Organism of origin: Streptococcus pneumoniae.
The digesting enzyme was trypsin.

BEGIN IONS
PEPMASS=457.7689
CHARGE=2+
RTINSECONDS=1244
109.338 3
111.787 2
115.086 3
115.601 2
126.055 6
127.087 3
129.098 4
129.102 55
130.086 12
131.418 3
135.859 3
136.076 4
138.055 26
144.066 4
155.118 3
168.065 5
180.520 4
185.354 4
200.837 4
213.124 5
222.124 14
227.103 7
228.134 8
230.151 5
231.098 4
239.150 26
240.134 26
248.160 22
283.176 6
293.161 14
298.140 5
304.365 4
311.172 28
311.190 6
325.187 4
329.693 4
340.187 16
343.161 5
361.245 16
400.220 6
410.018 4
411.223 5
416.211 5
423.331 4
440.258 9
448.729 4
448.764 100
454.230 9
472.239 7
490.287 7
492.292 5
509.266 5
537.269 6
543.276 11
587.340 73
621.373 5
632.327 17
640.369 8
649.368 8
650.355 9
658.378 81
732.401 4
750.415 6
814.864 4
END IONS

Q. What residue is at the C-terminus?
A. K, lysine.

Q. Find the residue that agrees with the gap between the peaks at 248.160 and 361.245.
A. The spacing comes out at 113.085. That corresponds to leucine or isoleucine (L/I), residue mass 113.084.

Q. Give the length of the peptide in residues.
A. Number of residues: 8.

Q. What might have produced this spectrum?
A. QKAPELTK, probability 0.99

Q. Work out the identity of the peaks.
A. y_1-H2O 129.102, y_1-NH3 130.086, int(PE) 227.103, y_2-H2O 230.151, b_2-H2O 239.150, b_2-NH3 240.134, y_2 248.160, int(APE) 298.140, b_3-NH3 311.172, b_6-H2O++ 325.187, y_6++ 329.693, int(PEL) 340.187, y_3 361.245, int(APEL) 411.223, prec-H2O++ 448.764, y_4 490.287, b_5-NH3 537.269, y_5 587.340, y_6-H2O 640.369, b_6-H2O 649.368, b_6-NH3 650.355, y_6 658.378, b_7-H2O 750.415

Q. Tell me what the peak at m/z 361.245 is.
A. The ion y_3 gives the peak at m/z 361.245; it corresponds to the last 3 residues (LTK), charge 1+.